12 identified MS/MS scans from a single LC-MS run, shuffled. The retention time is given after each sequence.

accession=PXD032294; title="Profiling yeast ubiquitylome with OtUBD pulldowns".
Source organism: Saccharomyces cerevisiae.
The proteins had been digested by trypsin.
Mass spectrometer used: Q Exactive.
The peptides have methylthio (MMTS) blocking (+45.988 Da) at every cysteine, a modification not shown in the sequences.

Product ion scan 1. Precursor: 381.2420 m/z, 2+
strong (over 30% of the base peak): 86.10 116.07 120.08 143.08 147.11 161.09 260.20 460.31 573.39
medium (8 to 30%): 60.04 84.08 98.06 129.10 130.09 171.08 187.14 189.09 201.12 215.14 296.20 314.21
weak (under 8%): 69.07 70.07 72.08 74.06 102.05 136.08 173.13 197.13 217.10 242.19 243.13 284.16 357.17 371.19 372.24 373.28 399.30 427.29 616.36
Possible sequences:
#1 STISIIK	0.95
Fragment annotation: 60.04 -> a1; 74.06 -> immonium T; 84.08 -> immonium K-17; 86.10 -> immonium L/I; 129.10 -> y1-18; 130.09 -> y1-17; 147.11 -> y1; 161.09 -> a2; 171.08 -> b2-18; 173.13 -> IS-28 internal; 187.14 -> TI-28 internal; 189.09 -> b2; 197.13 -> TI-18 internal; 201.12 -> IS internal; 215.14 -> TI internal; 242.19 -> y2-18; 260.20 -> y2; 284.16 -> b3-18; 296.20 -> ISI-18 internal; 314.21 -> ISI internal; 371.19 -> b4-18; 372.24 -> parent-18^2+; 373.28 -> y3; 427.29 -> ISII internal; 460.31 -> y4; 573.39 -> y5
Eluted at 69.5 min

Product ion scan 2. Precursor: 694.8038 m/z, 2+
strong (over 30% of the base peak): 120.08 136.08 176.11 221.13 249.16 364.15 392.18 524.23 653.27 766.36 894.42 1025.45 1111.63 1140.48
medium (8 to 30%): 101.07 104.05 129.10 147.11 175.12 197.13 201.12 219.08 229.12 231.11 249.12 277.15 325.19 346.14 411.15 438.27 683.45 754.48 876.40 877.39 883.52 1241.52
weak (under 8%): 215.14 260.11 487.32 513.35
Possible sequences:
#1 FTDMQLELCSR	0.99
Fragment annotation: 101.07 -> immonium Q; 104.05 -> immonium M; 120.08 -> immonium F; 175.12 -> y1; 221.13 -> a2; 231.11 -> b2-18; 249.12 -> b2; 260.11 -> MQ internal; 346.14 -> b3-18; 364.15 -> b3; 411.15 -> y3; 524.23 -> y4; 653.27 -> y5; 766.36 -> y6; 876.40 -> y7-18; 877.39 -> y7-17; 894.42 -> y7; 1025.45 -> y8; 1140.48 -> y9; 1241.52 -> y10
Eluted at 129.1 min

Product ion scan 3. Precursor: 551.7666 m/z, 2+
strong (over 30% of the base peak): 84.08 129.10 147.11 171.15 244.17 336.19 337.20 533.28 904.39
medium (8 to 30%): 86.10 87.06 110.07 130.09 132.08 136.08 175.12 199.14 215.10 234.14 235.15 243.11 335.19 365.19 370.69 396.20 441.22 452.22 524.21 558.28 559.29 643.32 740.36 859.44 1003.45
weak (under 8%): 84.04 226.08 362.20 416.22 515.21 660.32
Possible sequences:
#1 VVDETDAEPK	0.99
Fragment annotation: 84.04 -> immonium E-18; 84.08 -> immonium K-17; 129.10 -> y1-18; 130.09 -> y1-17; 147.11 -> y1; 171.15 -> a2; 199.14 -> b2; 244.17 -> y2; 660.32 -> y6; 904.39 -> y8; 1003.45 -> y9
Eluted at 36.2 min

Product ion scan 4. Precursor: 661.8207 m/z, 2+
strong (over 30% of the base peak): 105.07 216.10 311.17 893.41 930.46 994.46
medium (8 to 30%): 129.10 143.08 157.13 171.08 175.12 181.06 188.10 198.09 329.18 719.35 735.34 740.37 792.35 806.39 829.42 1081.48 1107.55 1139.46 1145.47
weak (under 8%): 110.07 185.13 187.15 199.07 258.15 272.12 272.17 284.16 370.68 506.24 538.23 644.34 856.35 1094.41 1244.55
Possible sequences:
#1 NTITSSTAM[Oxidation]QPR	0.99
Fragment annotation: 175.12 -> y1; 188.10 -> a2; 198.09 -> b2-18; 199.07 -> b2-17; 216.10 -> b2; 272.17 -> y2; 311.17 -> b3-18; 329.18 -> b3; 719.35 -> y6; 806.39 -> y7; 829.42 -> y8-64; 893.41 -> y8; 930.46 -> y9-64; 994.46 -> y9; 1107.55 -> y10
Eluted at 38.6 min

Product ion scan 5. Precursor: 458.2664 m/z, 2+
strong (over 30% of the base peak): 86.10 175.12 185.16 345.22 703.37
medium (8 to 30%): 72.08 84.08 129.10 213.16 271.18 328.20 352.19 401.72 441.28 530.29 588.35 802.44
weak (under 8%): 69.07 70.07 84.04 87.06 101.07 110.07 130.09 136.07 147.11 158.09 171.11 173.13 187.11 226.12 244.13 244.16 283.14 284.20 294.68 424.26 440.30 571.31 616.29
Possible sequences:
#1 IVDKDGIR	0.99
Fragment annotation: 72.08 -> immonium V; 84.08 -> immonium K-17; 86.10 -> immonium L/I; 158.09 -> y1-17; 171.11 -> GI internal; 175.12 -> y1; 185.16 -> a2; 213.16 -> b2; 244.13 -> DK internal; 271.18 -> y2-17; 294.68 -> y5^2+; 328.20 -> y3-17; 345.22 -> y3; 352.19 -> y6^2+; 401.72 -> y7^2+; 571.31 -> b5; 588.35 -> y5; 703.37 -> y6; 802.44 -> y7
Eluted at 33.7 min

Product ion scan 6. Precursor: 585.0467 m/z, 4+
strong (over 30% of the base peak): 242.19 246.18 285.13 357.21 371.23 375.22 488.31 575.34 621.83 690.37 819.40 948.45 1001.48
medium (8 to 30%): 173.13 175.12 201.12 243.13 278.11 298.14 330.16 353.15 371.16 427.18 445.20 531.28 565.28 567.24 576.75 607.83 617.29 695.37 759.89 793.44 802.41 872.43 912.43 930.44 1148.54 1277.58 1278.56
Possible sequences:
#1 LKEMDVLRQEFEEDSLEVK	0.99
Fragment annotation: 173.13 -> SL-28 internal; 201.12 -> SL internal; 242.19 -> b2; 243.13 -> LE internal; 246.18 -> y2; 330.16 -> SLE internal; 357.21 -> y3-18; 371.23 -> b3; 375.22 -> y3; 445.20 -> EDSL internal; 488.31 -> y4; 575.34 -> y5; 617.29 -> b5; 621.83 -> b10^2+; 690.37 -> y6; 695.37 -> b11^2+; 759.89 -> b12^2+; 802.41 -> y13-18^2+; 819.40 -> y7; 930.44 -> y8-18; 948.45 -> y8
Eluted at 133.2 min

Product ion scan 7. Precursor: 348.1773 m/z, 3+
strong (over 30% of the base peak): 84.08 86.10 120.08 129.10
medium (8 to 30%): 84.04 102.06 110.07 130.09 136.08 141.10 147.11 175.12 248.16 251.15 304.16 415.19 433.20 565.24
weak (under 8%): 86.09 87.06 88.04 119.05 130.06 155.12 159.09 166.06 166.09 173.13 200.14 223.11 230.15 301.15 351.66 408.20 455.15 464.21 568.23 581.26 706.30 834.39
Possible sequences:
#1 NLLHSDDTK	0.99
Fragment annotation: 84.08 -> immonium K-17; 86.10 -> immonium L/I; 87.06 -> a1; 88.04 -> immonium D; 110.07 -> immonium H; 129.10 -> y1-18; 130.09 -> y1-17; 147.11 -> y1; 200.14 -> a2; 230.15 -> y2-18; 248.16 -> y2; 351.66 -> y6^2+; 408.20 -> y7^2+; 455.15 -> HSDD internal; 565.24 -> y5
Eluted at 36.5 min

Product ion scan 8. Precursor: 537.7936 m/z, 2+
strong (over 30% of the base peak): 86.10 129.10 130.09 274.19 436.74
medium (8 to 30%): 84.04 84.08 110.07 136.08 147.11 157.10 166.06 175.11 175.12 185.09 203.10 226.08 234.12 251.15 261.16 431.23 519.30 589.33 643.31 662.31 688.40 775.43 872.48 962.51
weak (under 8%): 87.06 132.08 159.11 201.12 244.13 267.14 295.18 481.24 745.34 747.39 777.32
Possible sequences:
#1 TTPSVNTINK	0.99
Fragment annotation: 84.08 -> immonium K-17; 86.10 -> immonium L/I; 87.06 -> immonium N; 129.10 -> y1-18; 130.09 -> y1-17; 147.11 -> y1; 175.11 -> a2; 185.09 -> b2-18; 203.10 -> b2; 244.13 -> y2-17; 261.16 -> y2; 436.74 -> y8^2+; 589.33 -> y5; 688.40 -> y6; 775.43 -> y7; 872.48 -> y8
Eluted at 46.3 min

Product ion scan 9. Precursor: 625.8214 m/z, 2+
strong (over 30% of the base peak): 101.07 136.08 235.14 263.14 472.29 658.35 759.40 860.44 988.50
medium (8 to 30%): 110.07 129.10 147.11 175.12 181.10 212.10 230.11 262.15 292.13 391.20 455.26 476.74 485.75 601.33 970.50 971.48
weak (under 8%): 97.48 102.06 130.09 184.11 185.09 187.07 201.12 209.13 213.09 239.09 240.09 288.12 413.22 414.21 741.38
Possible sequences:
#1 VYQTTGEPLSR	0.99
Fragment annotation: 101.07 -> immonium Q; 102.06 -> immonium E; 136.08 -> immonium Y; 175.12 -> y1; 187.07 -> GE internal; 201.12 -> LS internal; 212.10 -> QT-18 internal; 230.11 -> QT internal; 235.14 -> a2; 262.15 -> y2; 263.14 -> b2; 288.12 -> TGE internal; 292.13 -> YQ internal; 391.20 -> b3; 455.26 -> y4-17; 472.29 -> y4; 485.75 -> y9-18^2+; 601.33 -> y5; 658.35 -> y6; 741.38 -> y7-18; 759.40 -> y7; 860.44 -> y8; 970.50 -> y9-18; 971.48 -> b9-18; 988.50 -> y9
Eluted at 53.1 min

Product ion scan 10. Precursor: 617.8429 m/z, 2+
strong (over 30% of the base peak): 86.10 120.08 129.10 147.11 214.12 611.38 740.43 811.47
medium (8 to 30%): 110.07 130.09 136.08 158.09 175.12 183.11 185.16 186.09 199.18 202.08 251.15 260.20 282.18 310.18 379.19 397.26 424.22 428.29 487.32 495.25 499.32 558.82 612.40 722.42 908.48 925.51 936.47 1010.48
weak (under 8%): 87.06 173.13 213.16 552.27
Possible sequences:
#1 [Gln->pyro-Glu]-QVVNAETLHLK	0.99
Fragment annotation: 86.10 -> immonium L/I; 87.06 -> immonium N; 110.07 -> immonium H; 129.10 -> y1-18; 130.09 -> y1-17; 147.11 -> y1; 158.09 -> NA-28 internal; 183.11 -> a2; 186.09 -> NA internal; 214.12 -> VN internal; 251.15 -> LH internal; 260.20 -> y2; 282.18 -> a3; 310.18 -> b3; 397.26 -> y3; 424.22 -> b4; 495.25 -> b5; 611.38 -> y5; 722.42 -> y6-18; 740.43 -> y6; 811.47 -> y7; 908.48 -> y8-17; 925.51 -> y8
Eluted at 99.8 min

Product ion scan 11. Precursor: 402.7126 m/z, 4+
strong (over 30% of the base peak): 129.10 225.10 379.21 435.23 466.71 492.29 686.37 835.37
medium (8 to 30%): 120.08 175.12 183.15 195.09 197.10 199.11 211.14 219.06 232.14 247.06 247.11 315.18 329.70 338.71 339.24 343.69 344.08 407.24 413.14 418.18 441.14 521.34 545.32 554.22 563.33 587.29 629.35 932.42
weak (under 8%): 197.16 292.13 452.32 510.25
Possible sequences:
#1 HSPIKLPCGHIFGR	0.99
Fragment annotation: 120.08 -> immonium F; 175.12 -> y1; 183.15 -> PI-28 internal; 195.09 -> GH internal; 197.10 -> a2; 211.14 -> PI internal; 219.06 -> PC-28 internal; 225.10 -> b2; 232.14 -> y2; 247.06 -> PC internal; 315.18 -> y5^2+; 329.70 -> b6-18^2+; 338.71 -> b6^2+; 339.24 -> PIK internal; 343.69 -> y6^2+; 344.08 -> CGH internal; 379.21 -> y3; 407.24 -> a4; 418.18 -> y7^2+; 435.23 -> b4; 441.14 -> PCGH internal; 452.32 -> PIKL internal; 466.71 -> y8^2+; 492.29 -> y4; 545.32 -> b5-18; 554.22 -> PCGHI internal; 563.33 -> b5; 629.35 -> y5; 686.37 -> y6; 835.37 -> y7; 932.42 -> y8
Eluted at 112.9 min

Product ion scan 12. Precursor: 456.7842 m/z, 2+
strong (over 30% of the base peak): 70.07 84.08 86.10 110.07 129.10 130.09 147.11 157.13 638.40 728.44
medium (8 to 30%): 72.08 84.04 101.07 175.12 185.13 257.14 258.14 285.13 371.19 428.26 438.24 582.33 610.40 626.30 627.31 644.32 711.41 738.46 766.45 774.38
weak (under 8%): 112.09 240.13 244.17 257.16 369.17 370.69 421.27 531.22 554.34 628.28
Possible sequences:
#1 ALSRPIQK	0.99
Fragment annotation: 70.07 -> immonium P; 84.04 -> immonium Q-17; 84.08 -> immonium K-17; 86.10 -> immonium L/I; 101.07 -> immonium Q; 112.09 -> immonium R-17; 129.10 -> y1-18; 130.09 -> y1-17; 147.11 -> y1; 157.13 -> a2; 185.13 -> b2; 244.17 -> a3; 257.16 -> y2-18; 258.14 -> y2-17; 421.27 -> y7^2+; 428.26 -> b4; 610.40 -> a6; 638.40 -> b6; 711.41 -> y6-17; 728.44 -> y6; 738.46 -> a7; 766.45 -> b7
Eluted at 31.4 min